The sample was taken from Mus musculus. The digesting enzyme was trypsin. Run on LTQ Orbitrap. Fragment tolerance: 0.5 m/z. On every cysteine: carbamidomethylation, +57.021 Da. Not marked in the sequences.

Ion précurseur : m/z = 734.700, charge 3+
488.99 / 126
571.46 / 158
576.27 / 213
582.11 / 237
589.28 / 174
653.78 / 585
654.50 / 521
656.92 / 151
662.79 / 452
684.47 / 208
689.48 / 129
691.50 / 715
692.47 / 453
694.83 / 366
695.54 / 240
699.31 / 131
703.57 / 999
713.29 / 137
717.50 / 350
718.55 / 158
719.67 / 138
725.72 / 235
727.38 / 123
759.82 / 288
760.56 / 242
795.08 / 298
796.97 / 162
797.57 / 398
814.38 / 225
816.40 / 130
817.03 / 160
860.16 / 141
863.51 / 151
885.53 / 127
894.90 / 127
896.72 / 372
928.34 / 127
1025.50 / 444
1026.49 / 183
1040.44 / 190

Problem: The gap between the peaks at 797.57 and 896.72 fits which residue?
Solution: That is a gap of 99.15, so it matches valine (V) (residue mass 99.07).

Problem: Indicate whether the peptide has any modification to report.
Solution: Yes, it carries a heavy SILAC label on K19.

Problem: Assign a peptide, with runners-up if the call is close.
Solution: TDMEHLSPEHEVILSSMIK[Label:13C(6)]
Reliability: near certain, 99%

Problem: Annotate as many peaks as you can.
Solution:
571.46: y5
684.47: y6 +L
797.57: y7 +I
896.72: y8 +V
582.11: y10^2+ +HE
795.08: y14^2+
863.51: y15^2+ +H
928.34: y16^2+ +E
662.79: y17^3+ +M
727.38: b6
814.38: b7 +S
1040.44: b9 +PE
589.28: b10^2+ +H
653.78: b11^2+ +E
703.57: b12^2+ +V
759.82: b13^2+ +I
816.40: b14^2+ +L
860.16: b15^2+ +S
699.31: a6
1025.50: b18^2+ or y9

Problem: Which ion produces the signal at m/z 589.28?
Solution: m/z 589.28 is labelled b10^2+, which refers to the first 10 residues (TDMEHLSPEH), charge 2+.